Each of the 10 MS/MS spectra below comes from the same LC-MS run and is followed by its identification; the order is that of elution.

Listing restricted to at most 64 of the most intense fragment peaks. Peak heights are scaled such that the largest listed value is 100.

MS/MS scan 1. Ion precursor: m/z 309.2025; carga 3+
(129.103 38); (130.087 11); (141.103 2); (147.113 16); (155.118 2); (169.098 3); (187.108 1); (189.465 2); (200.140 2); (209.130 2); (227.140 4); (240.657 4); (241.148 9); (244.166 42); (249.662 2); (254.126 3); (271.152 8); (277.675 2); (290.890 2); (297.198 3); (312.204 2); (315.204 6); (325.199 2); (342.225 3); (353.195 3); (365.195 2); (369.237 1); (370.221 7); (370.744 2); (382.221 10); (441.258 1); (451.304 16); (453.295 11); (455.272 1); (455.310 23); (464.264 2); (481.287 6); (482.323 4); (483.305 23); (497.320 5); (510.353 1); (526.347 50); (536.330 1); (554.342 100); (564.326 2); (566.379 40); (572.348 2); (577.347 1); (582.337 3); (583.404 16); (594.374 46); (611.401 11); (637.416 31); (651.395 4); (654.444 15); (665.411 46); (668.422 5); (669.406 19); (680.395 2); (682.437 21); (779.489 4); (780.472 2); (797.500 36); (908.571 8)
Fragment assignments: 594.374 is b6-NH3, 665.411 is b7-NH3, 244.166 is y2, 129.103 is y1-H2O, 797.500 is y8, 682.437 is b7, 147.113 is y1, 583.404 is a6, 654.444 is a7, 611.401 is b6, 130.087 is y1-NH3, 382.221 is b4-NH3, 241.148 is b5-NH3++, 271.152 is internal GGR, 370.221 is internal GGRV, 481.287 is b5-NH3, 315.204 is y3, 227.140 is y2-NH3, 779.489 is b8, 240.657 is b5-H2O++, 297.198 is b6-H2O++, 169.098 is b2-NH3, 370.744 is y7++, 249.662 is b5++, 780.472 is y8-NH3
Proposed peptide: KGGRVIAPK
Confidence: confident
Calculated mass: 924.5869 Da
Precursor mass error: -1.3 ppm
Matched intensity: 49%
Backbone bonds with an ion: 6 of 8
Protein match: Leydig cell tumor 10 kDa protein homolog (C19orf53, Q9UNZ5)
Species: Homo sapiens

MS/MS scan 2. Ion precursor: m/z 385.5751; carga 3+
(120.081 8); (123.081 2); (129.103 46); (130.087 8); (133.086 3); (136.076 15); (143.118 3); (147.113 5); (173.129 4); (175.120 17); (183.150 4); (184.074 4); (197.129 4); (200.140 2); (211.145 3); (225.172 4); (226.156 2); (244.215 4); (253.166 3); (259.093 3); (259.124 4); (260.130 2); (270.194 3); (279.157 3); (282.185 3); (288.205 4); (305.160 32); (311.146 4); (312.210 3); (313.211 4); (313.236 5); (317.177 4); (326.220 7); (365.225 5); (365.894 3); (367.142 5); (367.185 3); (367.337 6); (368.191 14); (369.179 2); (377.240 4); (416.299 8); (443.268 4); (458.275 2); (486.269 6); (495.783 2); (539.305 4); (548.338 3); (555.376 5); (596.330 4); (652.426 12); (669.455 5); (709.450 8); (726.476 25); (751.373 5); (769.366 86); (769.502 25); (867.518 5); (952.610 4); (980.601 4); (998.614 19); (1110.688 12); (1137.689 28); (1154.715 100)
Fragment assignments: 1154.715 is precursor, 998.614 is y8, 175.120 is y1, 368.191 is b3-NH3, 652.426 is y5-NH3, 416.299 is y3, 486.269 is b4, 669.455 is y5, 555.376 is y4-NH3, 867.518 is b7, 952.610 is a8, 980.601 is b8, 288.205 is y2, 443.268 is y7++, 377.240 is y6-NH3++, 253.166 is b2-NH3, 270.194 is b2, 200.140 is y3-NH3++, 458.275 is a4
Proposed peptide: RLDTPRKLR
Confidence: confident
Calculated mass: 1153.7044 Da
Precursor mass error: -0.8 ppm
Matched intensity: 35%
Backbone bonds with an ion: 6 of 8
Protein match: Dedicator of cytokinesis protein 6 (DOCK6, Q96HP0)
Species: Homo sapiens

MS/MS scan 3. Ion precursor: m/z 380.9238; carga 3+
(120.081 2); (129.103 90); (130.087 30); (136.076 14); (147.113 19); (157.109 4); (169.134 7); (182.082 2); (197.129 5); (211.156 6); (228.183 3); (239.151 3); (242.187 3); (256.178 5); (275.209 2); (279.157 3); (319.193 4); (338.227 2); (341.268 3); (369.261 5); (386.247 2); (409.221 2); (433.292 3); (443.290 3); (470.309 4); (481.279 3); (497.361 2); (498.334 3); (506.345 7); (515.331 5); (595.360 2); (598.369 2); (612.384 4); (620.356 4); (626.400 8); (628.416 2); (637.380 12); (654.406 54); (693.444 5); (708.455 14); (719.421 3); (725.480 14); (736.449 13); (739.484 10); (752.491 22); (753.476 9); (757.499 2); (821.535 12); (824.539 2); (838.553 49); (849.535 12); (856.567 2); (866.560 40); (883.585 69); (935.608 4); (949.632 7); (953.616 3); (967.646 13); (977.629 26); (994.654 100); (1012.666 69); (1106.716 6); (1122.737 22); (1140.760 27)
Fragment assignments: 994.654 is b8, 129.103 is y1-H2O, 654.406 is b5, 866.560 is b7, 130.087 is y1-NH3, 1140.760 is precursor, 977.629 is b8-NH3, 147.113 is y1, 725.480 is a6, 736.449 is b6-NH3, 637.380 is b5-NH3, 849.535 is b7-NH3, 753.476 is b6, 369.261 is b3, 256.178 is b2, 319.193 is b5-NH3++, 242.187 is internal LK, 239.151 is b2-NH3, 481.279 is b4-NH3, 228.183 is a2, 341.268 is a3, 497.361 is internal RVLK, 275.209 is y2
Proposed peptide: RVLERVLKK
Confidence: confident
Calculated mass: 1139.7503 Da
Precursor mass error: -0.6 ppm
Matched intensity: 54%
Backbone bonds with an ion: 6 of 8
Protein match: Protein Niban 2 (NIBAN2, Q96TA1)
Species: Homo sapiens

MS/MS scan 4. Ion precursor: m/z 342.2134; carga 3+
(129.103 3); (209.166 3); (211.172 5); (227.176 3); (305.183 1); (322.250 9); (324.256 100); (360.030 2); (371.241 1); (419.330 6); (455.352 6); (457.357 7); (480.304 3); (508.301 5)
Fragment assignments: 508.301 is b4, 480.304 is a4, 129.103 is y1-H2O, 305.183 is y3, 371.241 is b3
Proposed peptide: RLTHVLTGK
Confidence: fairly confident
Calculated mass: 1023.6189 Da
Precursor mass error: -0.5 ppm
Matched intensity: 9%
Backbone bonds with an ion: 3 of 8
Protein match: Stromal cell-derived factor 2-like protein 1 (SDF2L1, Q9HCN8)
Species: Homo sapiens

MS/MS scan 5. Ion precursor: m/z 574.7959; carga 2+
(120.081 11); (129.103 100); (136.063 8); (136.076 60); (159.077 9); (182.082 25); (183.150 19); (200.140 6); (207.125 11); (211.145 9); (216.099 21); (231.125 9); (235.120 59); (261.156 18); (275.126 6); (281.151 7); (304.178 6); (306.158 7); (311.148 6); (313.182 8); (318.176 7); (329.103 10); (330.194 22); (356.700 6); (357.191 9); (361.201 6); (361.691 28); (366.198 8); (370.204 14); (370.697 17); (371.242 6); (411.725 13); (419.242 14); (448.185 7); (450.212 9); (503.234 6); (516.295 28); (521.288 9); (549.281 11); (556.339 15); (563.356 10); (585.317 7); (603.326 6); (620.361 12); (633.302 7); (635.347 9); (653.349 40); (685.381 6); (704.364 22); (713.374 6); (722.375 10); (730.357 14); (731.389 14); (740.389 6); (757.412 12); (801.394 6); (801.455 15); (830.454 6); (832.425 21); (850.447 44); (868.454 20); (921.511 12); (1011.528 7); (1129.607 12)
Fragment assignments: 136.076 is Imm-Y, 235.120 is b2, 653.349 is b6, 516.295 is b5, 361.691 is b7-H2O++, 182.082 is y1, 330.194 is b3-H2O, 216.099 is internal SQ, 868.454 is b8, 183.150 is internal PI-CO, 370.697 is b7++, 419.242 is b4, 730.357 is y6, 207.125 is a2, 549.281 is internal PHSQV, 722.375 is b7-H2O, 635.347 is b6-H2O, 450.212 is internal PHSQ, 211.145 is internal PI, 318.176 is b6-H2O++, 306.158 is internal APH, 281.151 is y2, 1011.528 is y9, 633.302 is y5, 801.394 is y7, 603.326 is internal PIAPHS, 740.389 is b7
Proposed peptide: HPIAPHSQVY
Confidence: confident
Calculated mass: 1147.5774 Da
Precursor mass error: -0.2 ppm
Matched intensity: 49%
Backbone bonds with an ion: 9 of 9
Protein match: Palmdelphin (PALMD, Q9NP74)
Species: Homo sapiens

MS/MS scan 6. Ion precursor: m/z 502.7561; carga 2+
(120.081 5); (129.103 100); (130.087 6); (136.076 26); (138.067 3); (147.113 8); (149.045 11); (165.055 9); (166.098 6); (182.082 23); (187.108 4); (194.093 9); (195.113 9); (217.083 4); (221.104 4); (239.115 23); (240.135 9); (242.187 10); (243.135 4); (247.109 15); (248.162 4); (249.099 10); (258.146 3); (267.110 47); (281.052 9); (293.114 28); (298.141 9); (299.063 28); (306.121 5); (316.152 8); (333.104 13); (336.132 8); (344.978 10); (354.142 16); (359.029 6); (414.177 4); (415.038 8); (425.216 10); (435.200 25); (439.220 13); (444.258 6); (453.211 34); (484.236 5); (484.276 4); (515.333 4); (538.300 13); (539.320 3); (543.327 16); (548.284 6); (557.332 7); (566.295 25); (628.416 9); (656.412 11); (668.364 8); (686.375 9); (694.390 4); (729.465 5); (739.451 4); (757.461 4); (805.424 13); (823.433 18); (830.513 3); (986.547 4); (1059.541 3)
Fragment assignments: 267.110 is b2, 453.211 is b4, 293.114 is y2-H2O, 136.076 is Imm-Y, 435.200 is b4-H2O, 566.295 is b5, 182.082 is y1, 239.115 is a2, 823.433 is b7, 354.142 is b3, 805.424 is b7-H2O, 538.300 is a5, 439.220 is y3, 249.099 is b2-H2O, 242.187 is internal IK, 425.216 is a4, 240.135 is internal KE-H2O, 298.141 is internal ESV-H2O, 316.152 is internal ESV, 336.132 is b3-H2O, 548.284 is b5-H2O, 694.390 is b6, 187.108 is internal SV, 217.083 is internal ES, 258.146 is internal KE
Proposed peptide: HESVIKEY
Confidence: confident
Calculated mass: 1003.4975 Da
Precursor mass error: +0.2 ppm
Matched intensity: 50%
Backbone bonds with an ion: 6 of 7
Protein match: DmX-like protein 2 (DMXL2, Q8TDJ6)
Species: Homo sapiens

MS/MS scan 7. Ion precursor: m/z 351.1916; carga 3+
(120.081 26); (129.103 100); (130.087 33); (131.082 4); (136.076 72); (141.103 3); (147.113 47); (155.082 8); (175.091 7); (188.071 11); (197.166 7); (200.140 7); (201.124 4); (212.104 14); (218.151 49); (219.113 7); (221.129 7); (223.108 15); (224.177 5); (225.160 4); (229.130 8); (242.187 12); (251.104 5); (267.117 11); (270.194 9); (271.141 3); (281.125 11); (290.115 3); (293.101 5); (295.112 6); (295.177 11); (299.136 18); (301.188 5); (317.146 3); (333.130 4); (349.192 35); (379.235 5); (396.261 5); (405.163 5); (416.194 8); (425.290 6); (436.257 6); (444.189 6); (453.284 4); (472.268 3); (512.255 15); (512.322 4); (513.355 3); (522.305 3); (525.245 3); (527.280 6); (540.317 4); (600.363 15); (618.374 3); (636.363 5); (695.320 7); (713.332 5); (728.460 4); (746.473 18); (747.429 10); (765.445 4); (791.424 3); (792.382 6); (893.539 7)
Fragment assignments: 129.103 is y1-H2O, 136.076 is Imm-Y, 218.151 is y2, 147.113 is y1, 349.192 is y3, 130.087 is y1-NH3, 299.136 is internal PGGS, 223.108 is internal SY-CO, 512.255 is y4, 212.104 is internal PGG, 242.187 is b2, 267.117 is internal YM-CO, 155.082 is internal PG, 695.320 is y7-H2O, 200.140 is y2-H2O, 295.112 is internal YM, 425.290 is a5, 436.257 is b5-NH3, 251.104 is internal SY, 713.332 is y7, 379.235 is b4-NH3, 224.177 is b2-H2O, 396.261 is b4, 512.322 is a6, 453.284 is b5, 201.124 is y2-NH3, 225.160 is b2-NH3, 540.317 is b6, 522.305 is b6-H2O
Proposed peptide: KLPGGSYMAK
Confidence: confident
Calculated mass: 1050.5532 Da
Precursor mass error: -0.2 ppm
Matched intensity: 67%
Backbone bonds with an ion: 8 of 9
Protein match: HLA class II histocompatibility antigen, DR beta 5 chain (HLA-DRB5, Q30154)
Species: Homo sapiens

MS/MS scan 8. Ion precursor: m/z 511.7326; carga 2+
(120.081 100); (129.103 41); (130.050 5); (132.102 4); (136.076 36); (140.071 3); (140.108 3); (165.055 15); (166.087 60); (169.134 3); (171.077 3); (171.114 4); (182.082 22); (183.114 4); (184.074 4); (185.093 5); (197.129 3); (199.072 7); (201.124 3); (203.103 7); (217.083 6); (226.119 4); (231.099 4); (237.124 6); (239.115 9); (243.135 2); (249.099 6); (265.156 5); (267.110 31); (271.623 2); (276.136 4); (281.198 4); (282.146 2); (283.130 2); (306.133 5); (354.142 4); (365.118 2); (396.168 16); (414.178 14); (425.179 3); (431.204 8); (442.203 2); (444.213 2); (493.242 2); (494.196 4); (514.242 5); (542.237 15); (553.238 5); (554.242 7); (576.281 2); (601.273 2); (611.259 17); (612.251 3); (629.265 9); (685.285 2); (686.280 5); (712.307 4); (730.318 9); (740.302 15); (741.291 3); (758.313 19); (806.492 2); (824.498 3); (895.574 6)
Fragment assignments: 120.081 is Imm-F, 166.087 is y1, 267.110 is b2, 758.313 is b6, 611.259 is b5-H2O, 396.168 is b3-H2O, 740.302 is b6-H2O, 542.237 is b4, 414.178 is b3, 629.265 is b5, 239.115 is a2, 730.318 is a6, 199.072 is internal SE-H2O, 217.083 is internal SE, 249.099 is b2-H2O, 306.133 is b5-H2O++, 514.242 is a4, 265.156 is y2, 276.136 is internal FQ, 741.291 is b6-NH3, 271.623 is b4++, 444.213 is internal QSEV, 601.273 is a5
Proposed peptide: HEFQSEVF
Confidence: confident
Calculated mass: 1021.4505 Da
Precursor mass error: +0.1 ppm
Matched intensity: 59%
Backbone bonds with an ion: 6 of 7
Protein match: Kelch-like protein 6 (KLHL6, Q8WZ60)
Species: Homo sapiens

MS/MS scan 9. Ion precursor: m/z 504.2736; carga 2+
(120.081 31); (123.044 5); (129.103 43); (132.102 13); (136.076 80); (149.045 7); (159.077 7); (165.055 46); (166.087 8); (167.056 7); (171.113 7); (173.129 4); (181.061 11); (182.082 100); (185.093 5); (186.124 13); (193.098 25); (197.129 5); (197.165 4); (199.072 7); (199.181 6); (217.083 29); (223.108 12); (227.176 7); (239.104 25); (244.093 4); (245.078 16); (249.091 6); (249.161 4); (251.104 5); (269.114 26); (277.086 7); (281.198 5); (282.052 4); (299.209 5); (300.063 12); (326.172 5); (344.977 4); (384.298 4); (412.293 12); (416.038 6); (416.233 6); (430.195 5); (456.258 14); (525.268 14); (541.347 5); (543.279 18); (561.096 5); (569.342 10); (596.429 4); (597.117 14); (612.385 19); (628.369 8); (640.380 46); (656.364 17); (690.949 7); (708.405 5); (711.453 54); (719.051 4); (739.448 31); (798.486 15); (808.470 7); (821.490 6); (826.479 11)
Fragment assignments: 182.082 is y1, 136.076 is Imm-Y, 217.083 is a2, 239.104 is y2, 543.279 is b5, 656.364 is b6, 245.078 is b2, 525.268 is b5-H2O, 412.293 is internal GKLL, 628.369 is a6, 299.209 is internal GKL, 430.195 is b4
Proposed peptide: DEGKLLIGY
Confidence: confident
Calculated mass: 1006.5335 Da
Precursor mass error: -0.9 ppm
Matched intensity: 34%
Backbone bonds with an ion: 6 of 8
Protein match: Syntaxin-binding protein 5-like (STXBP5L, Q9Y2K9)
Species: Homo sapiens

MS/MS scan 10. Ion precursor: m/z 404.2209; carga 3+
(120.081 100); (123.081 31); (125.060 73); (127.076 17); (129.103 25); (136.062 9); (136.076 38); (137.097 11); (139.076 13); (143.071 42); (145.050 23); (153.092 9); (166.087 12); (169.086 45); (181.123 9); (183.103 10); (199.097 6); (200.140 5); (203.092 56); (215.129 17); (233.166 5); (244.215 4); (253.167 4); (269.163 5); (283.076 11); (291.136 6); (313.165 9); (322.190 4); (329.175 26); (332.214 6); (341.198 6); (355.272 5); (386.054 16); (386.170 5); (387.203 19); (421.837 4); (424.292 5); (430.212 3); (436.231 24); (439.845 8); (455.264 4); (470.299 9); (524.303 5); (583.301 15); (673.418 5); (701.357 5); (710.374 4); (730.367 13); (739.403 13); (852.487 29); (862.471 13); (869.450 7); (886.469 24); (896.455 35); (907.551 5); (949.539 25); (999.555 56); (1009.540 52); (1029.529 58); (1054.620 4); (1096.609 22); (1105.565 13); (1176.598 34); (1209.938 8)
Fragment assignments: 120.081 is Imm-F, 999.555 is y7, 886.469 is y6, 436.231 is y3, 1096.609 is y8, 583.301 is y4, 730.367 is y5, 166.087 is y1, 869.450 is y6-NH3, 322.190 is y2
Proposed peptide: NPIRFFNRF
Confidence: confident
Calculated mass: 1209.6407 Da
Precursor mass error: +0.1 ppm
Matched intensity: 23%
Backbone bonds with an ion: 8 of 8
Protein match: WASH complex subunit 4 (WASHC4, Q2M389)
Species: Homo sapiens

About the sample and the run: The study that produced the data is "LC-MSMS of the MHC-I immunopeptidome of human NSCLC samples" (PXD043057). organism=Homo sapiens. Sample details: material: lung tumor tissue; clinical group: non-small cell lung carcinoma; extract: MHC class I immunoprecipitation (W6/32), eluted peptides. The peptides were not produced by a protease digestion step. MS instrument: orbitrap.